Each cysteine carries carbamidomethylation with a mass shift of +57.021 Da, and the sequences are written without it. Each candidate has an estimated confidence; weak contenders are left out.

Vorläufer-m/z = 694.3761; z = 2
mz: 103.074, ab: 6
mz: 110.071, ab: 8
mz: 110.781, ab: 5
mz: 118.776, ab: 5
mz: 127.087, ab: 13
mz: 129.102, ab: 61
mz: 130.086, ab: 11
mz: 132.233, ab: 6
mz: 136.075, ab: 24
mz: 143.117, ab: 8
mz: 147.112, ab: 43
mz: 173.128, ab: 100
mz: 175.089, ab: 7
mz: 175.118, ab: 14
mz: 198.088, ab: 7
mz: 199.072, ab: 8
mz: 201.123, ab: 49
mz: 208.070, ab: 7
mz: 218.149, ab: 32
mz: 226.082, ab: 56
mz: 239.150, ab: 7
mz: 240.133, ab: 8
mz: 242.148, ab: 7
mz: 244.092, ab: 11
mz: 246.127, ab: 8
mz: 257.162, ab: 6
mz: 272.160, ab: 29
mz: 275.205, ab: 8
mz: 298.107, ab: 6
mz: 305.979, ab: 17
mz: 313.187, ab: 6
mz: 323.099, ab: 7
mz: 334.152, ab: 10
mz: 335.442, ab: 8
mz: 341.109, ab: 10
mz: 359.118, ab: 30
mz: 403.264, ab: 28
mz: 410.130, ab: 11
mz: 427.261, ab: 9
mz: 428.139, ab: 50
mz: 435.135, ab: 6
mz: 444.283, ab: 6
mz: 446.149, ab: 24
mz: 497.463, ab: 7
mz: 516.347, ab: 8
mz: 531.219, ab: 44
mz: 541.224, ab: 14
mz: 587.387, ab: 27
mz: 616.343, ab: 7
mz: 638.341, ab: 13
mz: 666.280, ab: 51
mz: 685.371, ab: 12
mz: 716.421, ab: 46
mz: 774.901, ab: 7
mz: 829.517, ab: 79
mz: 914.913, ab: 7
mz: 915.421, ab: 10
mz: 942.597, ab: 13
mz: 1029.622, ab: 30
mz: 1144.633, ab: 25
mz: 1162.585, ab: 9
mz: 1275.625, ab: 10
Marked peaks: 129.102 = y1-H2O+ | 130.086 = y1-NH3+ | 147.112 = y1+ | 173.128 = int SI-CO | 201.123 = int SI | 226.082 = b2-H2O+ | 242.148 = int IQ | 244.092 = b2+ | 257.162 = int QK | 275.205 = y2+ | 313.187 = int AIQ | 341.109 = b3-H2O+ | 359.118 = b3+ | 403.264 = y3+ | 428.139 = b4-H2O+ | 446.149 = b4+ | 516.347 = y4+ | 541.224 = b5-H2O+ | 587.387 = y5+ | 616.343 = y11++ | 685.371 = p-H2O++ | 716.421 = y6+ | 829.517 = y7+ | 942.597 = y8+ | 1029.622 = y9+
Assignment: [Acetyl]-NSDSILEAIQKK
Probability: 0.90
Modified residues: acetylation on the N-terminus; Formula: C59H102N16O22; Mass error: +1.6 ppm; Cleavages seen: 11 of 11; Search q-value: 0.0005; From protein: NADH dehydrogenase [ubiquinone] flavoprotein 2, mitochondrial (NDUFV2, P19404); Residues: 144-155; Observed mass: 1386.738 Da

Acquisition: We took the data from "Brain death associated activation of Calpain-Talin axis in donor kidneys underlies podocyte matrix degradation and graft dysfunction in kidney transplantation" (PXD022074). The sample under study is from Homo sapiens. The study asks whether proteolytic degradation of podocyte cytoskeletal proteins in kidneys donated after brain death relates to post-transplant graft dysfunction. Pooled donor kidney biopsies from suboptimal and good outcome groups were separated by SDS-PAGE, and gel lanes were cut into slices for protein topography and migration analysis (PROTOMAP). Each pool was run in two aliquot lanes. Experimental condition: run type: fraction series; material: kidney cortex biopsy, pooled; fraction: gel slice 19. The proteins had been digested by trypsin. The spectra were recorded on Q Exactive HF.